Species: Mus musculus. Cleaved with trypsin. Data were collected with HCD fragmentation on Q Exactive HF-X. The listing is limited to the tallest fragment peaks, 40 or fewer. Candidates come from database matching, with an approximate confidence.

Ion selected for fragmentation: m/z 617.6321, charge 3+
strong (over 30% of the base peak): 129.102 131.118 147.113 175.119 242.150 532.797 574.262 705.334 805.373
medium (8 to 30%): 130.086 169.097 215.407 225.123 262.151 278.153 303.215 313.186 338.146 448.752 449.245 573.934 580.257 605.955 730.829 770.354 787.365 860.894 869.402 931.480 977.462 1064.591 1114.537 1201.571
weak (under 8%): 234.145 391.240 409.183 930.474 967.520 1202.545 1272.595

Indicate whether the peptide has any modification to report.
No reportable modification.

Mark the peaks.
- y_1 +K, 147.113
- y_2 +M, 278.153
- y_3 +I, 391.240
- y_8, 977.462
- y_9 +H, 1114.537
- y_10 +S, 1201.571
- y_11 +A, 1272.595
- y_12++ +H, 705.334
- y_14++ +AE, 805.373
- y_15++ +Q, 869.402
- b_2 +IQ, 242.150
- b_3 +A, 313.186
- b_11, 1202.545
- b_13++ +EE, 730.829
- b_14++ +I, 787.365
- y_1-H2O, 129.102
- y_1-NH3, 130.086
- y_15-NH3++, 860.894
- b_2-NH3, 225.123
- internal AEH, 338.146
- internal AEHA, 409.183

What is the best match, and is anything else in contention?
IQAEHASHGDREEIMK
Conf.: 99%
Competing matches: none

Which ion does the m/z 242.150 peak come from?
m/z 242.150, ion b_2, the first 2 residues (IQ), charge 1+.

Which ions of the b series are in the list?
b2, b3, b11, b13 and b14.

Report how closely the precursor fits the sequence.
Referenced to the computed m/z of 617.6320, the error is +0.2 ppm.